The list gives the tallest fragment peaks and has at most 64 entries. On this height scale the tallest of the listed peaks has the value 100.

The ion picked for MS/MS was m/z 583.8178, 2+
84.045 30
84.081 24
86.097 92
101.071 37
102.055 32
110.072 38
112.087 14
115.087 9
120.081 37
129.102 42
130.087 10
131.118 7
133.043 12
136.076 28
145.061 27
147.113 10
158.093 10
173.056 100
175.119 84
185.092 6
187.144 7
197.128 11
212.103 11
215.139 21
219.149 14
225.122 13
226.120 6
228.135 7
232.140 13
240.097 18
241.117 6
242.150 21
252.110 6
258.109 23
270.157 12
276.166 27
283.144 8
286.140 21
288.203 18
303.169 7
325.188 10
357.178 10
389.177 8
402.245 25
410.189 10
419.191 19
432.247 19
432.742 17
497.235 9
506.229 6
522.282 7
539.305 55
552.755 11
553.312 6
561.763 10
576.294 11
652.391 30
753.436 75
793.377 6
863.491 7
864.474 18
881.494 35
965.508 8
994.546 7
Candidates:
1. [Carbamyl]-ELQTLHNLR, 99%
Theoretical neutral mass: 1165.6204 Da
Error: +0.6 ppm
Matched intensity: 66%
Fragment assignments:
175.119  y1+ +R
288.203  y2+ +L
402.245  y3+ +N
539.305  y4+ +H
270.157  y4++
652.391  y5+ +L
753.436  y6+ +T
881.494  y7+ +Q
173.056  b1+ +[Carbamyl]-E
286.140  b2+ +L
158.093  y1-NH3+
522.282  y4-NH3+
863.491  y7-H2O+
864.474  y7-NH3+
432.247  y7-H2O++
432.742  y7-NH3++
497.235  b4-H2O+
145.061  a1+
187.144  internal TL-CO
197.128  internal TL-H2O
215.139  internal TL
228.135  internal NL
242.150  internal LQ
252.110  internal HN
84.045  Imm-E-H2O
86.097  Imm-L/I
101.071  Imm-Q
102.055  Imm-E
110.072  Imm-H
112.087  Imm-R-NH3

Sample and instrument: Organism: Homo sapiens. Experimental condition: material: lung tissue; clinical group: lung squamous cell carcinoma tumor; method: label-free LC-MS/MS, Q Exactive, basic reversed-phase fractionation; fraction: bRPLC fraction 12. The proteins underwent trypsin digestion. Peptide fragmentation: HCD.